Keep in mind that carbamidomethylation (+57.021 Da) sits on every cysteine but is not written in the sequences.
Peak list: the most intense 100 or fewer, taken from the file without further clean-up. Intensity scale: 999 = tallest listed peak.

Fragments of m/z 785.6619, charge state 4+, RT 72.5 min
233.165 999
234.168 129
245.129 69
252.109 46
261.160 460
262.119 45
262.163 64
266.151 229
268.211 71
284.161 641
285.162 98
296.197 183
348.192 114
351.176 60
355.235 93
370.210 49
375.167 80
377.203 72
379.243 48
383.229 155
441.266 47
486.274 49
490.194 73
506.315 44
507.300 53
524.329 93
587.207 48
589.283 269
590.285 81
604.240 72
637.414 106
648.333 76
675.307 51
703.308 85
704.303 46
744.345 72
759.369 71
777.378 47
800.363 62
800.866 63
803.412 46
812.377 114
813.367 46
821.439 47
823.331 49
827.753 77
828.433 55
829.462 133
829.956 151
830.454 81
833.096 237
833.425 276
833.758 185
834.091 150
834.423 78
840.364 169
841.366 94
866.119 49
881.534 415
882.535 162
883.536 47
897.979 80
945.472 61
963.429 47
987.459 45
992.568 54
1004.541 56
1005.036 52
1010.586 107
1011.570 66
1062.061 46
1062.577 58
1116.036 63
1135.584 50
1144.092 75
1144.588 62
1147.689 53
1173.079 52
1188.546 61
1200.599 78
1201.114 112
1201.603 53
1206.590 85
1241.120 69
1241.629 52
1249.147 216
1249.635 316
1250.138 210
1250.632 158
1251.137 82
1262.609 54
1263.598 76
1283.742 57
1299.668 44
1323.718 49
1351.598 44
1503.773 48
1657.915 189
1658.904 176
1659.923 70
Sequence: FLSPVVPNYDNVHPNYHK[+8.0142]EPFLQQLK[+8.0142] (prob. 99%)
Modifications: a heavy SILAC label on K18 and a heavy SILAC label on K26
Calculated mass: 3138.6262 Da
Precursor mass error: -2.4 ppm
Share of listed intensity explained: 63%
Backbone bonds with an ion: 15 of 25
From protein: Eukaryotic translation initiation factor 3 subunit L (EIF3L, Q9Y262)
Protein's organism: Homo sapiens
Order taken from the database: F1-L2, P4-V5, N8-Y9, N11-V12, P14-Y16, H17-K18, P20-F21, L25-K26
Peak labels: y2 268.211 | y4 524.329 | y5 637.414 | y7 881.534 | y7^2 441.266 | y8 1010.586 | y10 1283.742 | y13 1657.915 | y13^2 829.462 | y14^2 897.979 | y16^2 1004.541 | y17^2 1062.061 | y19^2 1200.599 | y20^2 1249.147 | y20^3 833.096 | y21^3 866.119 | b2 261.160 | b3 348.192 | y3-NH3 379.243 | y4-H2O 506.315 | y4-NH3 507.300 | y8-H2O 992.568 | b22-H2O^2 1299.668 | a2 233.165 | internal-PF 245.129 | internal-SPV-H2O 266.151 | internal-SPV 284.161 | internal-PVV 296.197 | internal-NVH 351.176 | internal-LQQ 370.210 | internal-PNY 375.167 | internal-SPVV 383.229 | internal-PFLQ 486.274 | internal-PNYD 490.194 | internal-PNYDN 604.240 | internal-PNYHK[+8.0142] 648.333 | internal-PNYDNV 703.308 | internal-PNYHK[+8.0142]E 777.378 | a2+i 234.168 | b2+i 262.163 | internal-SPV+i 285.162 | y20^3+i 833.425 | y20^3+2i 833.758 | y20^3+3i 834.091 | y7+i 882.535 | y7+2i 883.536 | y16^2+i 1005.036 | y13+i 1658.904

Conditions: Sampled organism(s): Homo sapiens. Recorded for this sample: strain: HEK293; material: cells; extract: streptavidin pulldown; silac mix: light naive cells vs heavy SBP-tagged eIF4A1-expressing cells. Digested with trypsin. Instrument for these spectra: Q Exactive.